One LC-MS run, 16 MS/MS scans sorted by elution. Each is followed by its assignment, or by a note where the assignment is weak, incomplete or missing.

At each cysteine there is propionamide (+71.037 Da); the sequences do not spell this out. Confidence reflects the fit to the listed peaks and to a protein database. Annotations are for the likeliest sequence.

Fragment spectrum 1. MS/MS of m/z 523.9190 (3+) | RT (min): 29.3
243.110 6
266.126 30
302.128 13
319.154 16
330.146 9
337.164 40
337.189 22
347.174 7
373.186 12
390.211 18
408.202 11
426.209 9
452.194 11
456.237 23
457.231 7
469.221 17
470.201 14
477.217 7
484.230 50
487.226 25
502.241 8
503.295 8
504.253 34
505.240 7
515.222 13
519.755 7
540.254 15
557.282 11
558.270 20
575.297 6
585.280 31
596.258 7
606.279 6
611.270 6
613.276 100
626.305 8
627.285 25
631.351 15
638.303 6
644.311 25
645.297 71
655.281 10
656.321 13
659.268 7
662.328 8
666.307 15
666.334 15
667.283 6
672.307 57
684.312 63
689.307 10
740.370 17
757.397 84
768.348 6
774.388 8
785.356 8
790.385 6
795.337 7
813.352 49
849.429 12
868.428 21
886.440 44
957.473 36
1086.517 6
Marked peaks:
613.276 b5
757.397 y7
684.312 b6
484.230 b4
813.352 b7
886.440 y8
337.164 b3
957.473 y9
504.253 y4
585.280 a5
266.126 b2
627.285 y6-17
644.311 y6
487.226 y4-17
456.237 a4
868.428 y8-18
558.270 y5-17
390.211 y3
740.370 y7-17
319.154 b3-18
666.307 b6-18
656.321 a6
373.186 y3-17
557.282 y5-18
689.307 b13-18(2+)
785.356 a7
626.305 y6-18
347.174 internal QAF
795.337 b7-18
575.297 y5
243.110 internal NQ
1086.517 y10
667.283 b6-17
Best match: HQAFEAELS[Dehydrated]ANQSR
Conf.: 85%

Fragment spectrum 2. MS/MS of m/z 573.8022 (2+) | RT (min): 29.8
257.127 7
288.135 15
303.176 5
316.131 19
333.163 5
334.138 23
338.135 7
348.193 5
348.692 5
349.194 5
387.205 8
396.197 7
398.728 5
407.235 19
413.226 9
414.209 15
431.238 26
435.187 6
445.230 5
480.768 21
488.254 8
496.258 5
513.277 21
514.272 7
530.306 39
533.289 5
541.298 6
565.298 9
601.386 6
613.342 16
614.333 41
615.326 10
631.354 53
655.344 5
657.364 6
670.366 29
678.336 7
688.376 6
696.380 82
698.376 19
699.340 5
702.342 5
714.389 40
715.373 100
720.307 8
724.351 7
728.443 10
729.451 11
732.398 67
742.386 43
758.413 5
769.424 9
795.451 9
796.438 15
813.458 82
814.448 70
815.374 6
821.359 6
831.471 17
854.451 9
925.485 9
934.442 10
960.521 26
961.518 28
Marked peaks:
696.380 y6-18
813.458 y7
631.354 y5
614.333 y5-17
714.389 y6
530.306 y4
961.518 y8 13C
960.521 y8
431.238 y3
334.138 b3
513.277 y4-17
480.768 y8(2+)
316.131 b3-18
407.235 y7(2+)
613.342 y5-18
796.438 y7-17
414.209 y3-17
795.451 y7-18
413.226 y3-18
257.127 internal QQ
348.692 y6-18(2+)
303.176 y2
Best match: GEFVT[Dehydrated]TVQQR
Conf.: 70%
Not ruled out: GEFVTT[Dehydrated]VQQR [20%]
These differ only in where the modification sits.

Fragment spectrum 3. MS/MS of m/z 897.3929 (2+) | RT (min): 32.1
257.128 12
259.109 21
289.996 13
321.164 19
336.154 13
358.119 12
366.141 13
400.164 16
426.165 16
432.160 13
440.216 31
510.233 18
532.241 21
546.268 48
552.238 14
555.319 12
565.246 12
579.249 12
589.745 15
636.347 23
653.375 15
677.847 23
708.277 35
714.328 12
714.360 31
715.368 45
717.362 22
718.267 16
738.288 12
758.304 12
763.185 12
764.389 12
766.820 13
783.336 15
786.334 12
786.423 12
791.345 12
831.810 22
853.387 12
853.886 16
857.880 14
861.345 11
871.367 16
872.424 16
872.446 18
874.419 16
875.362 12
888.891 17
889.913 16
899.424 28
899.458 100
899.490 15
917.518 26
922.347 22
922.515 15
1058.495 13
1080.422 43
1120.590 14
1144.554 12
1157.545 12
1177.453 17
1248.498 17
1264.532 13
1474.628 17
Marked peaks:
546.268 y4
1080.422 b9
714.360 y6
922.347 b7
321.164 y2
888.891 p-17(2+)
1248.498 b11
1177.453 b10
853.886 y14(2+)
400.164 internal PQC
718.267 b6-18
872.424 y8
1058.495 y9
714.328 y12-18(2+)
Best match: SCSYSHWSAPAPQCK
Conf.: 99%

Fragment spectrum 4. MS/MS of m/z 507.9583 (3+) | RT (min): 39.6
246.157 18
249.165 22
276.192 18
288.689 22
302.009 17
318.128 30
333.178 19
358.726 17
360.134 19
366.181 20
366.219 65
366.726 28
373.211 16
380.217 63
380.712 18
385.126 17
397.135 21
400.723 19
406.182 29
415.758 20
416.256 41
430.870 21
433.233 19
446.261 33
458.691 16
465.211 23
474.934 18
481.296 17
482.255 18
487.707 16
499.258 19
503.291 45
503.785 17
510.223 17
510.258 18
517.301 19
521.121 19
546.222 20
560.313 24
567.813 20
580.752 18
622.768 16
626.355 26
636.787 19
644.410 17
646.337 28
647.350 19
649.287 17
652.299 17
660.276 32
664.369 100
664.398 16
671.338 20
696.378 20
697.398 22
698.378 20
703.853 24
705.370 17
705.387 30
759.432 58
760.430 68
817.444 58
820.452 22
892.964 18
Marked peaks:
664.369 y6
380.217 b7(2+)
759.432 b7
503.291 b9(2+)
446.261 y4
696.378 y13-17(2+)
647.350 y6-17
517.301 y5
333.178 y3
373.211 y7-18(2+)
Best match: LGTRPPHVFAIADK
Conf.: 75%

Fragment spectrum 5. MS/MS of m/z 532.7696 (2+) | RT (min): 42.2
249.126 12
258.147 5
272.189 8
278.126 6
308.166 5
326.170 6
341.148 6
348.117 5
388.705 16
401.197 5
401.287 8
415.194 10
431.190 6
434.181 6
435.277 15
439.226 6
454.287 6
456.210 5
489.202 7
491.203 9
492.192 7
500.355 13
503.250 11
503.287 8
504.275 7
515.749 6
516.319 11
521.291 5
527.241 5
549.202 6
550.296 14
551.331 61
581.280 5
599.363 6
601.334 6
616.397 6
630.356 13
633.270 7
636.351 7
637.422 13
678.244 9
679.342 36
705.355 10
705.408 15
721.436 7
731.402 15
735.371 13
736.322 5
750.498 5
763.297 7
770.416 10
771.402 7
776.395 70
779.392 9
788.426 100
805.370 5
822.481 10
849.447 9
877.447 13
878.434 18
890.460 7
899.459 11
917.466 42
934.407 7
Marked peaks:
788.426 y7
917.466 y8
731.402 y6
630.356 y5
249.126 a2
516.319 y4
899.459 y8-18
770.416 y7-18
401.287 y3
771.402 y7-17
Best match: FEGTNDILR
Conf.: 99%

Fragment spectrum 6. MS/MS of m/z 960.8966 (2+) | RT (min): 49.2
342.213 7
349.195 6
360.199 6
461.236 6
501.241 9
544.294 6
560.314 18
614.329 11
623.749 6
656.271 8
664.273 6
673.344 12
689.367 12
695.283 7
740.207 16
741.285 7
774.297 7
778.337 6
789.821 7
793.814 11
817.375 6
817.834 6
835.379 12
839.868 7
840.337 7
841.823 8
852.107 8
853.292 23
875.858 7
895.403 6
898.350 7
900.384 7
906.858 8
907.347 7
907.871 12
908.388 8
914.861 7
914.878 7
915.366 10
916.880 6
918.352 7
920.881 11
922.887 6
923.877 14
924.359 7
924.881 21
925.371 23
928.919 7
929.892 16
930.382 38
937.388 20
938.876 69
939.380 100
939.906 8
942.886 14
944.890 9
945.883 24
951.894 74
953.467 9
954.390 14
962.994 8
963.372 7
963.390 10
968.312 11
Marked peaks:
951.894 p-18(2+)
853.292 b8
560.314 y6
740.207 b7
689.367 y7
968.312 b9
953.467 y9
360.199 y4
Best match: IEGSGDQIDTYELSGGAR, carrying an iron(III) ion in place of three protons (+52.911 Da) at an undetermined site
Conf.: 40%

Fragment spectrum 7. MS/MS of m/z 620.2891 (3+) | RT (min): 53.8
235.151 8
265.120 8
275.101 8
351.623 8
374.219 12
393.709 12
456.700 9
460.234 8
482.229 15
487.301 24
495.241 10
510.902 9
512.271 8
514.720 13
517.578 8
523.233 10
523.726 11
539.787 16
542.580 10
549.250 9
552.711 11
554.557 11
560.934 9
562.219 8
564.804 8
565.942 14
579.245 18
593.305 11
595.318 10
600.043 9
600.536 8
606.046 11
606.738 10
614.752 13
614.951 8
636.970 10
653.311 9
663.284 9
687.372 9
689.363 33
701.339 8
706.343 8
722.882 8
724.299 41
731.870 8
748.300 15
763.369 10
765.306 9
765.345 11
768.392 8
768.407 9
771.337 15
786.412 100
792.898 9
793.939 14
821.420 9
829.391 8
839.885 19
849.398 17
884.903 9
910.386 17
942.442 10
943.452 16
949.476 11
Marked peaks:
786.412 y7
724.299 b6
689.363 y6
487.301 y4
839.885 y14-17(2+)
910.386 b7
393.709 y7(2+)
374.219 y3
949.476 y8
768.407 y7-18
275.101 b2-17
Best match: YQT[Dehydrated]PDHWYPSDLQAR
Conf.: 25%
Not ruled out: YQTPD[Dehydrated]HWYPSDLQAR [15%]
These differ only in where the modification sits.

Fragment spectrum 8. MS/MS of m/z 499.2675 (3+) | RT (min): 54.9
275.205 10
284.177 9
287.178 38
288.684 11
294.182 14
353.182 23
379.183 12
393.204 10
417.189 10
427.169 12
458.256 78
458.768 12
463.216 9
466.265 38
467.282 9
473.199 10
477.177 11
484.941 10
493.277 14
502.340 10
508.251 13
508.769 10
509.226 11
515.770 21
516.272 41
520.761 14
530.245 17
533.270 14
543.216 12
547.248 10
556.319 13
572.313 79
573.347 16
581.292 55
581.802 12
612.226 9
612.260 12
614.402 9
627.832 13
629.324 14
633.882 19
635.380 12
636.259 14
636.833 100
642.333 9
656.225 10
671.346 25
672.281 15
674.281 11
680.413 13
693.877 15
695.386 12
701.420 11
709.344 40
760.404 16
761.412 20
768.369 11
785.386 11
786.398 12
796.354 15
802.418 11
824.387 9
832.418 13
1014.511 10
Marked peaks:
572.313 y9(2+)
458.256 y7(2+)
581.292 b5
466.265 b4
287.178 y4(2+)
671.346 y5-17
353.182 b3
515.770 y8(2+)
573.347 y4
627.832 y10(2+)
556.319 y4-17
785.386 y6-17
802.418 y6
393.204 y6-17(2+)
Best match: QLE[Dehydrated]LDLNDERLR
Conf.: 75%

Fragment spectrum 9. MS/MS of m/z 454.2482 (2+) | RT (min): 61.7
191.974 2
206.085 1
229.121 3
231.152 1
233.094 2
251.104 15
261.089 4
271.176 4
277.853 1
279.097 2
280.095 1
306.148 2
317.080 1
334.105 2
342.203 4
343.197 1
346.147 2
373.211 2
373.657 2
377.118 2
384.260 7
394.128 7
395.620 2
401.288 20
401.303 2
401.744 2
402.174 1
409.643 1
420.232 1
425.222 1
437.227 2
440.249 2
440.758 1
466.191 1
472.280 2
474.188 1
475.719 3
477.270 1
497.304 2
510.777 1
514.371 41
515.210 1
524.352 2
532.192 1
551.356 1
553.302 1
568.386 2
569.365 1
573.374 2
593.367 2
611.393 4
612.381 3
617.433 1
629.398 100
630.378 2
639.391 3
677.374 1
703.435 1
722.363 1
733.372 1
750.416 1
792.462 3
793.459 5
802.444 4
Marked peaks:
629.398 y5
514.371 y4
401.288 y3
251.104 a2
394.128 b3
384.260 y3-17
271.176 y2-17
611.393 y5-18
261.089 b2-18
342.203 internal DLL
792.462 y6
279.097 b2
733.372 b6
Best match: DYDLLLR
Conf.: 99%

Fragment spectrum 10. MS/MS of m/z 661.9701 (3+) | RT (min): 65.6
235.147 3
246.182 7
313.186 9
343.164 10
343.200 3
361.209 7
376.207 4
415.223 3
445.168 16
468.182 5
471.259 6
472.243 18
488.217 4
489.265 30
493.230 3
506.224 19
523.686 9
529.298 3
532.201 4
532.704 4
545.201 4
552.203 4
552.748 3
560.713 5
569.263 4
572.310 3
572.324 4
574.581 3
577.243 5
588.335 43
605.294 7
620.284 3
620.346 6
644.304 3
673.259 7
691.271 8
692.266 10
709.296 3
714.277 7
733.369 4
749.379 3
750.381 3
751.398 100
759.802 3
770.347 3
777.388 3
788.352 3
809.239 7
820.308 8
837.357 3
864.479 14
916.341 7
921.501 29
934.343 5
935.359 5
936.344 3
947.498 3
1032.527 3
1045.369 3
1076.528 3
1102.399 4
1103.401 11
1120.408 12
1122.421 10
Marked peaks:
751.398 y6
588.335 y5
489.265 y4
921.501 y8
506.224 internal YVQD
472.243 y4-17
864.479 y7
1120.408 b10
1103.401 b10-17
313.186 b3
691.271 b6
820.308 b7
673.259 b6-18
361.209 y3
916.341 b8-18
246.182 y2
471.259 y4-18
934.343 b8
1102.399 b10-18
376.207 y6(2+)
1032.527 y9-18
343.200 y3-18
1045.369 b9-18
Best match: QAIPLDENEGIYVQDVK, carrying an iron(III) ion in place of three protons (+52.911 Da) at an undetermined site
Conf.: 90%

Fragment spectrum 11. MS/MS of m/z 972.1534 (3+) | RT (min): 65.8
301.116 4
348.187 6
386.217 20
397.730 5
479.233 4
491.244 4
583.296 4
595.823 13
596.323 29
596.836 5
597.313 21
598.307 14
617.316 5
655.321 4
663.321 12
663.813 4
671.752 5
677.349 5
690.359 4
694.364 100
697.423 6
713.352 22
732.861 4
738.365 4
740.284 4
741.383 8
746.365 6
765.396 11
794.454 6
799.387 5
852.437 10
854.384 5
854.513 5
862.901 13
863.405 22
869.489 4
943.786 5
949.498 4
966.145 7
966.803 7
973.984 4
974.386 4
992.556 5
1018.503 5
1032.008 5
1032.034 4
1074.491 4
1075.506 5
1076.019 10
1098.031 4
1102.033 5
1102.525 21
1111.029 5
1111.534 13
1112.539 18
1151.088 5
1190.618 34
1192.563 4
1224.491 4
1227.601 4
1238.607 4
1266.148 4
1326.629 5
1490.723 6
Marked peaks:
694.364 y6
1190.618 y11
863.405 b16(2+) 13C
597.313 y5
1102.525 b21-17(2+)
386.217 y3
595.823 y11(2+)
862.901 b16(2+)
663.321 b12(2+)
765.396 y7
852.437 y8
966.145 p-18(3+)
1490.723 y14
1102.033 b21-18(2+)
854.384 b16-17(2+)
1075.506 b20(2+)
1032.008 b19(2+)
677.349 y6-17
1111.029 b21(2+)
301.116 internal NGE
Best match: AN[Deamidated]GNPKPTVQWMVNGEPLQSAPPNPNR
Conf.: 55%
Not ruled out: ANGN[Deamidated]PKPTVQWMVNGEPLQSAPPNPNR [10%]
These differ only in where the modification sits.

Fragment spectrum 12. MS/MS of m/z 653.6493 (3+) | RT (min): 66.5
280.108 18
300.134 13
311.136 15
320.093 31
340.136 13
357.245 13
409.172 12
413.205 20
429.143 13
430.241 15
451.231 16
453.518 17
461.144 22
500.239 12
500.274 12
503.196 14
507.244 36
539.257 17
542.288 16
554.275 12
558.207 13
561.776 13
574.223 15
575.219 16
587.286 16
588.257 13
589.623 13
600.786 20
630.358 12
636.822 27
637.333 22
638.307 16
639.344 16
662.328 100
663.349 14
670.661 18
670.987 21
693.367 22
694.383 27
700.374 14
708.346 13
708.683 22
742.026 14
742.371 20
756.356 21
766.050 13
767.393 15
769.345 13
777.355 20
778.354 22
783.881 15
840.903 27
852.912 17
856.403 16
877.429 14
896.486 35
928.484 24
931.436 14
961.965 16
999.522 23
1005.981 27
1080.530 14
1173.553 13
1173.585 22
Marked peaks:
694.383 y6
636.822 y11(2+)
928.484 y8
999.522 y9
693.367 y12(2+)
1173.585 y10
587.286 y10(2+)
574.223 b5
357.245 y3
500.274 y9(2+)
Best match: [Formyl]-IEGDMIVCAAYAHELPK
Conf.: 35%

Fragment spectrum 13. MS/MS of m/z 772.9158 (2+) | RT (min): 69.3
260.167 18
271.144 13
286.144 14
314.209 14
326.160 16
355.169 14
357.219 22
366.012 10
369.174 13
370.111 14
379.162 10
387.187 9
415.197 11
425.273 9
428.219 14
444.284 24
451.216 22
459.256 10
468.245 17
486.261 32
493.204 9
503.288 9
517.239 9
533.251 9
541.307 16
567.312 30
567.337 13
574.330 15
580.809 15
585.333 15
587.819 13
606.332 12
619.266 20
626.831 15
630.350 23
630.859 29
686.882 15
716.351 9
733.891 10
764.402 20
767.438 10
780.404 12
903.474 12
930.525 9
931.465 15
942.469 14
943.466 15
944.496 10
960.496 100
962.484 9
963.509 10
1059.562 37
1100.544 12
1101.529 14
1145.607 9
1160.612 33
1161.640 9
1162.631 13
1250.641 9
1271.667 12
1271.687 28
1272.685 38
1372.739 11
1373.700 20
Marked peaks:
960.496 y8
1059.562 y9
1160.612 y10
486.261 b5
567.312 b6-18
444.284 y4
630.350 y11(2+)
764.402 p-17(2+)
468.245 b5-18
585.333 b6
580.809 y10(2+)
686.882 y12(2+)
943.466 y8-17
942.469 y8-18
314.209 internal IVT
286.144 b3
1101.529 b10
903.474 y7
1372.739 y12
387.187 internal TVGE
Best match: GDIVTVGECRPLSK
Conf.: 99%

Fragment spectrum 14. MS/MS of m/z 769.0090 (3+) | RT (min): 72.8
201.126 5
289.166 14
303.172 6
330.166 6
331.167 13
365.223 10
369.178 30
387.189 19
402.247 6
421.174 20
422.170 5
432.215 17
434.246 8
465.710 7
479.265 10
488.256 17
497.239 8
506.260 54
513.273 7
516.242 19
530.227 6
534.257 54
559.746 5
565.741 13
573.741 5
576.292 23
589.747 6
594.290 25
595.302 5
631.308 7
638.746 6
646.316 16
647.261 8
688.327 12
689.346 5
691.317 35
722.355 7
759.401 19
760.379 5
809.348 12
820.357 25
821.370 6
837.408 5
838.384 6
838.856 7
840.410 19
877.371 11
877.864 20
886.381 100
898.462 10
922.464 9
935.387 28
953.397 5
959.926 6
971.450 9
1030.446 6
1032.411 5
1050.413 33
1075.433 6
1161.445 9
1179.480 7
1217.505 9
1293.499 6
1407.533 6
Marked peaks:
886.381 y15(2+)
506.260 a5
534.257 b5
691.317 y5
1050.413 y8
369.178 b4-18
935.387 y7
820.357 y6
594.290 internal PGPLND
576.292 y4
877.864 y15-17(2+)
387.189 b4
516.242 b5-18
289.166 y2
688.327 b7
809.348 y13(2+)
877.371 y15-18(2+)
898.462 b9
1161.445 y9-17
647.261 y10(2+)
631.308 b6
959.926 y16(2+)
1293.499 y10
1407.533 y11
638.746 y10-17(2+)
589.747 y9(2+)
330.166 b3
402.247 y3
1030.446 y18-17(2+)
201.126 a2
1032.411 y8-18
Best match: DLTGFPGPLNDQDN[Deamidated]EDCINR
Conf.: 99%

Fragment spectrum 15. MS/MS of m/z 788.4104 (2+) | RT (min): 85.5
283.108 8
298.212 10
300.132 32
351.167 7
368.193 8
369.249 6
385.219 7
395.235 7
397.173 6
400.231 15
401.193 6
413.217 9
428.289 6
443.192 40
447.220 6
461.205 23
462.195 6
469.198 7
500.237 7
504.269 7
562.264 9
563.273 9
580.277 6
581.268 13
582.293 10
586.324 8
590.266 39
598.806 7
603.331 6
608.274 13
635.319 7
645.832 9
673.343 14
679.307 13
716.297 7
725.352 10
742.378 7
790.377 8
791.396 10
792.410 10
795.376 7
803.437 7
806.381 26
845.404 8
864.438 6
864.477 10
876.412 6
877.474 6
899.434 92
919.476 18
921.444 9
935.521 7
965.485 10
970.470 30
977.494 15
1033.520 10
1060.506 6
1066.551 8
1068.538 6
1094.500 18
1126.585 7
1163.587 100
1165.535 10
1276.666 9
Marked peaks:
1163.587 y9
300.132 b3
806.381 y6
919.476 y7
582.293 y9(2+)
1276.666 y10
413.217 b4
283.108 b3-17
1066.551 y8
385.219 a4
Best match: GNQLPFIGFTYYR
Conf.: 75%

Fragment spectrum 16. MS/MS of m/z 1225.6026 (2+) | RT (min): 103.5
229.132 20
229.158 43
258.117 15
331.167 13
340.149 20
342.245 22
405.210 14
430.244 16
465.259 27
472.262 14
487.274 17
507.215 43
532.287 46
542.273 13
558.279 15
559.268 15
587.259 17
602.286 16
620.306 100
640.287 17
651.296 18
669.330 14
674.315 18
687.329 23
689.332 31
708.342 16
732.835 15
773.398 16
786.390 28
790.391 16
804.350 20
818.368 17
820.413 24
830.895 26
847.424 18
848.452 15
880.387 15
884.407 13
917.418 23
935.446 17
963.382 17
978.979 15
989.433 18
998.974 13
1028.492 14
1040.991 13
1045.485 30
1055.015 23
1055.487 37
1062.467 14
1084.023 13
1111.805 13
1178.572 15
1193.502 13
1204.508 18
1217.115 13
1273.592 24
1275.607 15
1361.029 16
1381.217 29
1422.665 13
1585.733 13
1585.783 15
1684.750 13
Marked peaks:
229.158 y2
1045.485 b9
786.390 b7
1273.592 b11
687.329 b6
917.418 b8
342.245 y3
340.149 b3-18
848.452 y7
1585.733 b14-17
Best match: VEETDIVMQEVETVSQQYLPL
Conf.: 85%

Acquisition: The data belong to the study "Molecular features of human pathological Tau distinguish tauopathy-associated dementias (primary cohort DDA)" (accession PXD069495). In terms of species, the sample is from Homo sapiens. The proteins were cleaved with trypsin. Which instrument? timsTOF Pro.